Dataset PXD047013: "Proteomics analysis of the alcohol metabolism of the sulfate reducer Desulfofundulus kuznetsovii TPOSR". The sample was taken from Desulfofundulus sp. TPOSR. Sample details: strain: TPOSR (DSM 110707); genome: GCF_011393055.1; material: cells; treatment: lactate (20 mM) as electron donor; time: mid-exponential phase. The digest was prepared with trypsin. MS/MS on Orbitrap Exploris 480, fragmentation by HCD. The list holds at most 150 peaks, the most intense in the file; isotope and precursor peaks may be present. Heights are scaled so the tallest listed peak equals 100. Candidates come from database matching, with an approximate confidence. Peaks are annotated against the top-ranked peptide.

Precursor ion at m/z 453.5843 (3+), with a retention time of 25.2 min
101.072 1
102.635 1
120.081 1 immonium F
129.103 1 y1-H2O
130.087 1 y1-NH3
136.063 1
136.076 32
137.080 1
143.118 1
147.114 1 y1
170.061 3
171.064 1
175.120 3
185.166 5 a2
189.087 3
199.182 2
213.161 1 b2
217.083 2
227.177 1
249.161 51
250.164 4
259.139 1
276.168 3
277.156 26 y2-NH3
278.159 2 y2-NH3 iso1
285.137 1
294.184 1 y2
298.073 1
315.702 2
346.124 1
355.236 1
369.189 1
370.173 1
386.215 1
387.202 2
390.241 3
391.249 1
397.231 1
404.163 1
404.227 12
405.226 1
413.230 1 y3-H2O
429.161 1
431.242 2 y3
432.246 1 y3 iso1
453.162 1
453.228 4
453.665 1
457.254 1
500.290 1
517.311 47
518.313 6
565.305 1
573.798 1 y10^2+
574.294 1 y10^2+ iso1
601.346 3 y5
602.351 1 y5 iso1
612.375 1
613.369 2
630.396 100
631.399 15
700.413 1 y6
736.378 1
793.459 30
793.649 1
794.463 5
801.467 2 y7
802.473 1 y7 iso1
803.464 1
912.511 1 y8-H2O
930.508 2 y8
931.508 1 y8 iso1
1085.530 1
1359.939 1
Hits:
  VLSEETVGIHFK, 0.90
Formula: C62H99N15O19 | Calculated mass: 1357.7242 Da | Share of listed intensity explained: 13% | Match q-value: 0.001 | Source protein: Ribonuclease G (SAMN02745219_01481, A0A1M6FIM5) | Position in protein: 411-422 | Observed mass: 1357.731 Da | Stretches of unproven order: V1-L2, S3-E4, G8-I9
Further peaks fit a co-eluting peptide: LYILQTR/2 at m/z 453.78, with 175.120 y1 | 276.168 y2 | 390.241 b3 | 404.227 y3 | 517.311 y4 | 630.396 y5 | 793.459 y6